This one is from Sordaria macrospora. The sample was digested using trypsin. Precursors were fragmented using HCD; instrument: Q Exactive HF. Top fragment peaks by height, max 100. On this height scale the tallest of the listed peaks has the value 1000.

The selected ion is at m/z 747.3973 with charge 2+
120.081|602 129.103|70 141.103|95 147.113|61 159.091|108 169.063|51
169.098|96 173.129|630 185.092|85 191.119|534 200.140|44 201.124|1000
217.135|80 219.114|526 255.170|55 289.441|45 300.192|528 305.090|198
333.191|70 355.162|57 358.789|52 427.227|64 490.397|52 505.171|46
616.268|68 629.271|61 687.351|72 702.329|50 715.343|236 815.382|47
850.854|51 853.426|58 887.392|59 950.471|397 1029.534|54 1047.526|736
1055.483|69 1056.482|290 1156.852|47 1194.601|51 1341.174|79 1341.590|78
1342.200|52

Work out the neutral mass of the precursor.
By the relation M = (m/z − 1.00728) × 2, M is 1492.780 Da.

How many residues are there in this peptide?
Residue count: 13.

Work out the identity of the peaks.
Imm-F = 120.081; y1-H2O+ = 129.103; y1+ = 147.113; Imm-W = 159.091; a2+ = 173.129; b2+ = 201.124; b3+ = 300.192; y2+ = 333.191; int. PPGSNY = 616.268; y7+ = 853.426; y8+ = 950.471; y9+ = 1047.526; y10+ = 1194.601

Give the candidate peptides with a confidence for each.
SLVFPPGSNYVWK
Conf.: almost certain, 99%
Other candidates: -

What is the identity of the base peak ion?
Identity of m/z 201.124: b2+ - the first 2 residues (SL), charge 1+.

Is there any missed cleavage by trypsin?
Missed cleavages: none.

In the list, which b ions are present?
b2 and b3.